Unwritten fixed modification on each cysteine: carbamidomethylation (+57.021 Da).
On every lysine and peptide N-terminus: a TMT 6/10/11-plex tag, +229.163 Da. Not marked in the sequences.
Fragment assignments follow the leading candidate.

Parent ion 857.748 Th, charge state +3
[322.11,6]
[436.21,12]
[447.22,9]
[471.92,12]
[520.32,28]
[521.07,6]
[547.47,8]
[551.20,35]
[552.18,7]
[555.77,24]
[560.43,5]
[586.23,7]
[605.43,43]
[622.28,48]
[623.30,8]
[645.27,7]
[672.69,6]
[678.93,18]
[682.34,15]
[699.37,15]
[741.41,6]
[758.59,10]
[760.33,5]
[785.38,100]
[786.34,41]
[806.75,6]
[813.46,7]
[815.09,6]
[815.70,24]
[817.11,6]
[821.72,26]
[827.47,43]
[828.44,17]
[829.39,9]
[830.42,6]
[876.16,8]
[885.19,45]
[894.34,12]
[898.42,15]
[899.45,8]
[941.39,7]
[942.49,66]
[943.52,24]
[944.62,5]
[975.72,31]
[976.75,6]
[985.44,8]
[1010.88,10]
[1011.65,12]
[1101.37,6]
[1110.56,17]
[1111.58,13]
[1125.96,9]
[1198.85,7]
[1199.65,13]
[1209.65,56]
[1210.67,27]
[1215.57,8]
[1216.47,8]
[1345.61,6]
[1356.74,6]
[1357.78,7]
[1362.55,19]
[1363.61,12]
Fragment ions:
* 322.11 = y2
* 436.21 = y3
* 471.92 = b6(2+)
* 520.32 = b7(2+)
* 551.20 = y4
* 552.18 = y4 M+1
* 555.77 = b8(2+)
* 586.23 = b3
* 605.43 = b9(2+)
* 622.28 = y5
* 623.30 = y5 M+1
* 678.93 = b10(2+)
* 699.37 = b4
* 785.38 = y6
* 786.34 = y6 M+1
* 815.70 = y14(2+)
* 827.47 = b5
* 828.44 = b5 M+1
* 885.19 = b14-H2O(2+)
* 894.34 = b14(2+)
* 898.42 = y7
* 899.45 = y7 M+1
* 942.49 = b6
* 943.52 = b6 M+1
* 975.72 = b15(2+)
* 985.44 = y8
* 1010.88 = b16(2+)
* 1110.56 = b8
* 1111.58 = b8 M+1
* 1125.96 = b18(2+)
* 1209.65 = b9
* 1210.67 = b9 M+1
* 1215.57 = y10
* 1345.61 = y11-NH3
* 1356.74 = b10
* 1362.55 = y11
* 1363.61 = y11 M+1
ID: NQNLQDPAVFDDSIYADNFR (99%)
Molecular formula: C110[13C]4H168N29[15N]O38 | Calculated mass: 2570.2240 Da | Explained intensity: 80% | Cleavages seen: 15 of 19 | Protein: Uncharacterized protein (PCAL00307_LOCUS1383, A0A7S3ZKE1) | Protein positions: 74-93 | Species: Pelagomonas calceolata | Neutral mass: 2570.222 Da

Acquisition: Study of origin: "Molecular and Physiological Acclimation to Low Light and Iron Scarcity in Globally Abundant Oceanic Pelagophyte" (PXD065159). Sample: Pelagomonas calceolata. Digestion of the proteins employed trypsin. Instrument: LTQ Orbitrap Velos, CID. Fragment masses are of low resolution, good to about 0.5 m/z.